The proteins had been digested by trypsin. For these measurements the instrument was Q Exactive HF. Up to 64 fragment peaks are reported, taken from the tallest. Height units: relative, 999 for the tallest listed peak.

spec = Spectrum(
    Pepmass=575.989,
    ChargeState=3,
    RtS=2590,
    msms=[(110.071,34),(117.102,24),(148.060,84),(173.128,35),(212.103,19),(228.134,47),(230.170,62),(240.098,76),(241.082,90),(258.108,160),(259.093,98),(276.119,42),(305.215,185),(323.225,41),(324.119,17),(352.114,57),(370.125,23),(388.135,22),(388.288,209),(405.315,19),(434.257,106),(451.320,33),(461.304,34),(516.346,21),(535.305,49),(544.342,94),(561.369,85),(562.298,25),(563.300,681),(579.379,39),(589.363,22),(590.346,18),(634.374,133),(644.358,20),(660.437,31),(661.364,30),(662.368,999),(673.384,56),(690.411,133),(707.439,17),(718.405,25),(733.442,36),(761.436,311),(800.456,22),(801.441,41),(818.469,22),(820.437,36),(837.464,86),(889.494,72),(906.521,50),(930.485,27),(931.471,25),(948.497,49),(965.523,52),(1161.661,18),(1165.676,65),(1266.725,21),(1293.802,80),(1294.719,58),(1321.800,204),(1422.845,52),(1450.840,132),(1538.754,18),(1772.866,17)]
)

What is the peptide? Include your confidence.
(+304.21)-EEVVQK(+304.21)EQE (99%)

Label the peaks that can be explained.
148.060 -> y1, 228.134 -> int. VQ, 258.108 -> y2-H2O, 259.093 -> y2-NH3, 276.119 -> y2, 305.215 -> whole tag, 388.135 -> y3-NH3, 434.257 -> b1, 535.305 -> a2, 561.369 -> int. QK(+304.21), 563.300 -> b2, 634.374 -> a3, 644.358 -> b3-H2O, 660.437 -> int. VQK(+304.21), 662.368 -> b3, 690.411 -> int. QK(+304.21)E, 733.442 -> a4, 761.436 -> b4, 818.469 -> int. QK(+304.21)EQ, 820.437 -> y4-NH3, 837.464 -> y4, 889.494 -> b5, 948.497 -> y5-NH3, 965.523 -> y5, 1293.802 -> a6, 1321.800 -> b6, 1422.845 -> a7, 1450.840 -> b7

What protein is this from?
Eukaryotic translation initiation factor 4H (Eif4h, Q5XI72), residues 240 to 248.

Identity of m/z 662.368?
m/z 662.368 is b3: the first 3 residues (EEV), charge 1+.